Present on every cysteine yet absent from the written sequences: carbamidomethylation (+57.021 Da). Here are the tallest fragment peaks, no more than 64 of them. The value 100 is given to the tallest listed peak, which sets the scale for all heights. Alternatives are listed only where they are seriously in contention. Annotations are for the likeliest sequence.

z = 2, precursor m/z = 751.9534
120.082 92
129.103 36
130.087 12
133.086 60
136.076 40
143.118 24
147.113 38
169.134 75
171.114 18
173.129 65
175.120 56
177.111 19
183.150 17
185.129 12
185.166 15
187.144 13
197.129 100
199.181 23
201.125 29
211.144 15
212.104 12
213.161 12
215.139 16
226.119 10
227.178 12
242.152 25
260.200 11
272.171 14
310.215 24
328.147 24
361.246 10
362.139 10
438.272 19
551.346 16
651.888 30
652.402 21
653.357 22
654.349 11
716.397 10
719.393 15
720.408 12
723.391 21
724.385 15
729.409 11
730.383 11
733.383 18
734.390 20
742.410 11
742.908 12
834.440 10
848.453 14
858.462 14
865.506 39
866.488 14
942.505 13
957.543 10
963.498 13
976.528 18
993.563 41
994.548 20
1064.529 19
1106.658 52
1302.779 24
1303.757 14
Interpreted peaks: 147.11 y1 +K, 260.20 y2 +L, 361.25 y3 +T, 653.36 y5 +YE, 865.51 y7 +IV, 993.56 y8 +Q, 1106.66 y9 +I, 1302.78 y11 +PV, 651.89 y11++, 201.13 b2 +SI, 129.10 y1-H2O, 130.09 y1-NH3, 976.53 y8-NH3, 173.13 a2, 310.22 int IPV, 438.27 int PVIQ, 136.08 imm(Y)
Suggested sequence: SIPVIQIVYETLK
Certainty: 99%
PTMs: none; Molecular formula: C71H119N15O20; Precursor mass error: +11.1 ppm; Cleavages seen: 8 of 12; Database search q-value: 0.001; Source protein: ATP-dependent RNA helicase DDX1 (DDX1, Q92499); Protein positions: 57-69; Taxon: Homo sapiens; Neutral mass: 1501.892 Da; Peptide ends: one end was not made by the enzyme

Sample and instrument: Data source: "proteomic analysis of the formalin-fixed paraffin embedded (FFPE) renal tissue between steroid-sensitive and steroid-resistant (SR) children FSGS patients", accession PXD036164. Sampled organism(s): Homo sapiens. Pediatric focal segmental glomerulosclerosis patients were compared by steroid response to find proteins and pathways linked to steroid resistance. Formalin-fixed paraffin-embedded renal biopsies from steroid-sensitive and steroid-resistant patients were profiled by label-free LC-MS/MS proteomics. Sample conditions: material: kidney biopsy, formalin-fixed paraffin-embedded; clinical group: focal segmental glomerulosclerosis (children). The protein sample was treated with trypsin for digestion. For these measurements the instrument was Q Exactive HF and fragmentation was done by HCD.